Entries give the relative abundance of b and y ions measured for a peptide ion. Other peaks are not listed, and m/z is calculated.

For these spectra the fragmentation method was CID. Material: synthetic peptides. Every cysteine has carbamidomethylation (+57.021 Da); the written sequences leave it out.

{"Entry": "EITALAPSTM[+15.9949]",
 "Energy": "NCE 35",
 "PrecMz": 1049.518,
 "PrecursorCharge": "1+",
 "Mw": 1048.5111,
 "m_z": [344.182,354.133,415.219,451.186,522.223,528.303,599.340,635.307,696.393,706.344,783.425,807.392,884.472,920.476],
 "relInt": [1,1,5,100,25,2,10,4,1,3,1,4,9,1],
 "ion": ["b3","y3","b4","y4","y5","b5","b6","y6","b7","y7","b8","y8","b9","y9"]}

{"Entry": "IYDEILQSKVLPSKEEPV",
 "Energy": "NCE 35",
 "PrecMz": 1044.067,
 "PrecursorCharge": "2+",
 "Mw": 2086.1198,
 "m_z": [344.182,392.182,473.224,521.224,545.793,563.329,595.327,601.319,634.308,688.351,700.395,727.417,743.911,747.392,785.404,848.480,872.480,875.451,898.488,905.993,937.001,962.483,985.528,987.525,997.556,1090.578,1125.651,1189.646,1212.683,1302.730,1340.742,1399.783,1453.826,1486.815,1566.910,1614.910,1695.953,1743.953,1872.995],
 "relInt": [1,3,1,10,1,1,1,4,12,5,2,1,1,11,78,8,17,18,27,6,100,9,9,6,15,8,7,30,19,84,5,3,10,1,1,7,1,3,14],
 "ion": ["y3","b3","y4","b4","b9(2+)","y10(2+)","b10(2+)","y5","b5","y6","b12(2+)","y13(2+)","b13(2+)","b6","y7","y15(2+)","b15(2+)","b7","y8","y16(2+)","b16(2+)","b8","b17(2+)","y17(2+)","y9","b9","y10","b10","y11","b11","y12","b12","y13","b13","y14","b14","y15","b15","b16"]}

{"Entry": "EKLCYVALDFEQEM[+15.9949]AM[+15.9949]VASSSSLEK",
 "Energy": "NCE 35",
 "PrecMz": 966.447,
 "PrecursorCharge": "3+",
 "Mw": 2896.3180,
 "m_z": [276.155,282.155,369.187,371.229,389.239,397.199,454.240,476.271,489.260,527.758,531.260,563.276,563.304,620.308,636.794,650.336,694.323,701.315,737.368,765.345,793.391,808.405,813.379,829.866,864.428,886.897,903.400,907.473,922.416,977.512,995.933,1017.456,1045.468,1052.974,1054.509,1080.986,1092.539,1102.509,1124.502,1125.546,1168.018,1184.040,1239.608,1264.056,1272.581,1311.592,1320.598,1368.650,1376.114,1384.645,1401.624,1496.709,1529.682,1625.752,1658.725,1772.787,1920.820],
 "relInt": [2,1,1,2,4,1,2,12,2,5,3,19,19,3,10,29,12,10,74,14,21,100,7,10,19,12,26,48,19,17,15,16,27,19,33,16,21,18,12,40,4,6,7,2,24,11,5,20,20,3,21,5,5,4,1,1,1],
 "ion": ["y2","y5(2+)","y7(2+)","b3","y3","b6(2+)","y9(2+)","y4","b8(2+)","y10(2+)","b4","y11(2+)","y5","b10(2+)","y12(2+)","y6","b5","y13(2+)","y7","y14(2+)","b6","y8","b13(2+)","y15(2+)","b7","b14(2+)","y16(2+)","y9","b15(2+)","b8","b16(2+)","y18(2+)","b17(2+)","y19(2+)","y10","b18(2+)","b9","y20(2+)","b19(2+)","y11","b20(2+)","y21(2+)","b10","y22(2+)","y12","b23(2+)","y23(2+)","b11","b24(2+)","y24(2+)","y13","b12","y14","b13","y15","b14","y17"]}

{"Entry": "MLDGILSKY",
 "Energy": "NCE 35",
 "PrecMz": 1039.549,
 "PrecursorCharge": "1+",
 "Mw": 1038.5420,
 "m_z": [310.176,360.159,397.208,417.180,510.292,530.264,623.376,643.348,680.398,730.380,795.425,858.475,908.509],
 "relInt": [6,13,20,25,55,62,4,51,100,54,33,70,5],
 "ion": ["y2","b3","y3","b4","y4","b5","y5","b6","y6","b7","y7","b8","y8"]}

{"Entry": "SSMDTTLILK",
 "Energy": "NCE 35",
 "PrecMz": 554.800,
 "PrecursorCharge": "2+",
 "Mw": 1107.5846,
 "m_z": [175.071,260.197,294.210,306.112,373.281,402.247,421.139,467.768,486.365,511.284,522.186,587.413,623.234,688.460,736.318,803.487,849.402,934.528,962.486,1021.560],
 "relInt": [17,27,1,3,22,1,22,95,16,13,15,28,4,46,8,100,17,90,12,2],
 "ion": ["b2","y2","y5(2+)","b3","y3","y7(2+)","b4","y8(2+)","y4","y9(2+)","b5","y5","b6","y6","b7","y7","b8","y8","b9","y9"]}

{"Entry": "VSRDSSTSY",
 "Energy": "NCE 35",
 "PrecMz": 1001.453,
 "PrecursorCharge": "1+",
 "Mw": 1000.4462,
 "m_z": [343.209,370.161,457.193,458.236,544.225,545.268,632.300,659.252,733.348,815.353,820.380,902.385],
 "relInt": [36,6,1,100,2,22,22,4,24,45,99,14],
 "ion": ["b3","y3","y4","b4","y5","b5","b6","y6","b7","y7","b8","y8"]}

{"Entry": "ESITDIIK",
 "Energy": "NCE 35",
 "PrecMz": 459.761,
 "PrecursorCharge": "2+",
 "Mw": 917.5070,
 "m_z": [147.113,217.082,260.197,295.181,330.166,351.723,373.281,395.239,431.214,488.308,546.241,589.356,659.325,702.440,772.409,789.472],
 "relInt": [85,3,30,3,2,26,30,9,1,78,1,100,1,12,2,1],
 "ion": ["y1","b2","y2","y5(2+)","b3","y6(2+)","y3","y7(2+)","b4","y4","b5","y5","b6","y6","b7","y7"]}

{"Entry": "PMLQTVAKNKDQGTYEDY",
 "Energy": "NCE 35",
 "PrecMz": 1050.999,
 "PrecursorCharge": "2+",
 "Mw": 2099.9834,
 "m_z": [297.108,342.185,426.151,470.243,492.271,556.318,559.735,571.291,589.214,613.832,670.359,677.861,680.804,690.262,706.372,716.323,741.396,756.896,765.857,816.381,838.427,869.491,875.342,880.410,902.949,936.952,960.462,983.534,990.369,1002.473,1111.629,1118.464,1226.656,1232.507,1354.715,1360.602,1411.736,1431.639,1512.784,1530.707,1631.755,1675.847,1759.813,1804.890,1872.897],
 "relInt": [1,3,1,11,1,1,1,4,3,1,7,2,1,1,2,1,7,6,1,1,7,10,18,3,25,10,100,6,4,3,13,10,42,24,19,17,5,27,8,8,9,1,1,1,1],
 "ion": ["y2","b3","y3","b4","b9(2+)","b10(2+)","y9(2+)","b5","y4","b11(2+)","b6","b12(2+)","y11(2+)","y5","b13(2+)","y12(2+)","b7","b14(2+)","y13(2+)","y14(2+)","b15(2+)","b8","y7","y15(2+)","b16(2+)","y16(2+)","b17(2+)","b9","y8","y17(2+)","b10","y9","b11","y10","b12","y11","b13","y12","b14","y13","y14","b15","y15","b16","y16"]}

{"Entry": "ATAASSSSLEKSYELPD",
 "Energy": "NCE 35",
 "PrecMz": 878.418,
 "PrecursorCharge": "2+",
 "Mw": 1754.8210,
 "m_z": [244.129,315.166,344.182,402.198,473.224,489.230,517.262,547.274,576.262,634.306,636.288,642.309,663.294,706.831,721.338,723.320,763.373,776.378,792.375,811.899,851.415,905.421,980.457,1033.516,1093.541,1120.548,1180.573,1267.605,1283.611,1354.637,1412.654,1441.669,1512.706,1525.738],
 "relInt": [1,1,7,1,1,1,1,1,1,1,2,1,1,12,2,2,38,4,1,37,10,4,5,3,3,4,2,1,6,1,19,1,1,100],
 "ion": ["b3","b4","y3","b5","y4","b6","b11(2+)","y9(2+)","b7","y11(2+)","y5","b13(2+)","b8","b14(2+)","y13(2+)","y6","b15(2+)","b9","y15(2+)","b16(2+)","y7","b10","y8","b11","y9","b12","y10","y11","b13","y12","b14","y13","y14","b15"]}

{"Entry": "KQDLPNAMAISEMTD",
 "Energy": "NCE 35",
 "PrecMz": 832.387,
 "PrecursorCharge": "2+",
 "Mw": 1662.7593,
 "m_z": [235.092,257.161,366.133,372.188,384.206,485.245,485.272,495.176,541.787,582.208,582.325,585.303,649.824,695.292,696.367,715.344,765.868,766.329,767.405,897.369,898.445,968.406,969.482,1082.449,1082.566,1169.598,1179.502,1292.586,1298.641,1407.613,1429.681,1530.729,1535.672],
 "relInt": [1,1,10,3,1,38,38,4,3,29,29,2,11,20,13,24,40,48,31,14,45,5,35,100,100,12,63,4,19,1,11,1,1],
 "ion": ["y2","b2","y3","b3","b7(2+)","b9(2+)","b4","y4","b10(2+)","y5","b5","b11(2+)","b12(2+)","y6","b6","b13(2+)","b14(2+)","y7","b7","y8","b8","y9","b9","y10","b10","b11","y11","y12","b12","y13","b13","b14","y14"]}

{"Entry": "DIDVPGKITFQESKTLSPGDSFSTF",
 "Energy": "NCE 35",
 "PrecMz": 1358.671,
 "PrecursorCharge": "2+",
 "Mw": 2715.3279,
 "m_z": [443.214,501.234,540.266,588.266,597.288,672.346,687.333,703.293,725.383,760.315,830.433,838.467,857.368,886.975,889.418,930.491,939.515,944.400,979.017,1007.528,1057.484,1060.531,1086.583,1089.042,1108.558,1158.531,1182.092,1214.642,1225.608,1244.616,1276.132,1286.626,1343.684,1373.658,1430.716,1502.701,1558.811,1630.760,1659.859,1772.943,1777.828,1859.975,1878.876,1957.028,1991.960],
 "relInt": [1,1,1,2,1,1,1,1,3,1,1,11,100,1,1,2,4,47,1,3,7,3,4,3,1,8,3,3,4,8,1,8,3,14,9,8,17,5,3,29,7,39,13,1,6],
 "ion": ["b4","y4","b5","y5","b6","b12(2+)","y13(2+)","y6","b7","y7","b15(2+)","b8","y8","b16(2+)","y16(2+)","b17(2+)","b9","y9","b18(2+)","b19(2+)","y10","y19(2+)","b10","y20(2+)","b21(2+)","y11","b22(2+)","b11","b23(2+)","y23(2+)","b24(2+)","y12","b12","y13","b13","y14","b14","y15","b15","b16","y16","b17","y17","b18","y18"]}